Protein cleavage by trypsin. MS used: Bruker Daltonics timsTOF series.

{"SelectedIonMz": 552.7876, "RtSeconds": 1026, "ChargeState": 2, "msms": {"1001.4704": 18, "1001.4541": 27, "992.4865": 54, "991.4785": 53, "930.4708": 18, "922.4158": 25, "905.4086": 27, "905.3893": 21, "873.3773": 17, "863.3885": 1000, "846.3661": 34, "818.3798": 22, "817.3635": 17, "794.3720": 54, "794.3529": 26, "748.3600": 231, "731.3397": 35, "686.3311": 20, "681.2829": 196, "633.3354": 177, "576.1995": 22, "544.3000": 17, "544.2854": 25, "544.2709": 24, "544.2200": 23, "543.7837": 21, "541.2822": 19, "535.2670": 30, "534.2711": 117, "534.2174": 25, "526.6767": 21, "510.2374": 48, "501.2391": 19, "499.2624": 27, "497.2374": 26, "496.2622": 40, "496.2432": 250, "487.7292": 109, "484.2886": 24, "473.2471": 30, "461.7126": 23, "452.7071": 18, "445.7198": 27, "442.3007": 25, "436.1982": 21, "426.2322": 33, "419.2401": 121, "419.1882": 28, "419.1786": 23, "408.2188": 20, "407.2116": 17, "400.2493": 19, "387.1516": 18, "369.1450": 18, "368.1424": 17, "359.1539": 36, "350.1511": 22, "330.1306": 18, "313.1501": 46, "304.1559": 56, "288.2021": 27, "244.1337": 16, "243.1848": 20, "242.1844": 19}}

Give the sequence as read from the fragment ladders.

The precursor at m/z 552.7876, charge 2+, has a neutral mass of 1103.561 Da.

Take water plus a proton (19.018) as the start and read the y series from the C-terminus:
y2 288.2021: +269.1843 = a mass that would fit L/I + R
y3 419.2401: +131.0380 = M
y4 534.2711: +115.0310 = D
y5 633.3354: +99.0643 = V
y6 748.3600: +115.0246 = D
y7 863.3885: +115.0285 = D
y8 991.4785: +128.0900 = K
Mass difference, last y ion to MH+: 113.09 = L/I

Reading the b ions from the N-terminus, with a proton (1.007) as the start:
b2 242.1844: +241.1771 = a mass that would fit K + L/I
b 686.3311: +444.1467 = an open gap
b 817.3635: +131.0324 = M
Final b -> MH+ less water: 269.19 = a mass that would fit L/I + R

From these steps alone: LKDDVDM(269.1843 Da). L = Leu or Ile.

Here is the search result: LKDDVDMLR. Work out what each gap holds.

LR accounts for the 269.1843 gap (calc. 269.185).
Total: 1103.564 Da calculated, 1103.561 Da from the precursor.

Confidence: firm
Peak annotations: 242.1844 (b2) | 288.2021 (y2) | 359.1539 (internal KDD) | 419.2401 (y3) | 487.7292 (y8-17^2+) | 496.2432 (y8^2+) | 534.2711 (y4) | 543.7837 (precursor-18^2+) | 544.2709 (precursor-17^2+) | 544.2854 (precursor-18^2+ isotope) | 633.3354 (y5) | 686.3311 (b6) | 731.3397 (y6-17) | 748.3600 (y6) | 817.3635 (b7) | 846.3661 (y7-17) | 863.3885 (y7) | 991.4785 (y8) | 992.4865 (y8 isotope)
Likely co-fragmented peptide: SPQIFDDER [z=2] - 313.1501 (b3) | 419.1882 (y3) | 426.2322 (b4) | 681.2829 (y5) | 922.4158 (y7)